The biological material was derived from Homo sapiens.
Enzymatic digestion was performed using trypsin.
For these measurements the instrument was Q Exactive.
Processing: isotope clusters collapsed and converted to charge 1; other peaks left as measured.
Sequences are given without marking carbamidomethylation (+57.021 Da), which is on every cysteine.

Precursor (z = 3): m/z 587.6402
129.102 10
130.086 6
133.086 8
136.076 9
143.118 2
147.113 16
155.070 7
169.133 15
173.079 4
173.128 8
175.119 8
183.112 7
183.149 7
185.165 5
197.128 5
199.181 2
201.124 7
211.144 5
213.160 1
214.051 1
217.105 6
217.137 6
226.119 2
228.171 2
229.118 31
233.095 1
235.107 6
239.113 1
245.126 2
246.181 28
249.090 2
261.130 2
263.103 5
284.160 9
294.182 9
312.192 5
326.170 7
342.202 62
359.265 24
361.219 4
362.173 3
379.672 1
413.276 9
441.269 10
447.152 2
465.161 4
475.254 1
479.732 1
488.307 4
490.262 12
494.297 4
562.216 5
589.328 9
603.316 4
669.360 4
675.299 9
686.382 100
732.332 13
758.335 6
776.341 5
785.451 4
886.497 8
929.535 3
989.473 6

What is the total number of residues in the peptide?
It contains 16 residues.

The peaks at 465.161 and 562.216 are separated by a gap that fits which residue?
Observed 97.055, residue mass 97.053, matched to proline (P).

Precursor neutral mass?
It is 1759.899 Da, since (m/z − 1.00728) × 3 gives that value.

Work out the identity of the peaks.
y1 at 175.119; y3 at 361.219; y4 at 490.262; y5 at 589.328; y6 at 686.382; y7 at 785.451; y8 at 886.497; b2 at 263.103; b4 at 465.161; b5 at 562.216; b6 at 675.299; b7 at 776.341; y2-NH3 at 245.126; y6-NH3 at 669.360; b4-H2O at 447.152; b7-H2O at 758.335; a2 at 235.107; internal PIT-H2O at 294.182; internal PIT at 312.192; internal DPI at 326.170

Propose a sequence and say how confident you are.
1. FDSDPITVTVPVEVSR	firm

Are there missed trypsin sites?
The peptide contains none.

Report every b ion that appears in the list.
b2, b4, b5, b6 and b7.

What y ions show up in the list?
y1, y3, y4, y5, y6, y7 and y8.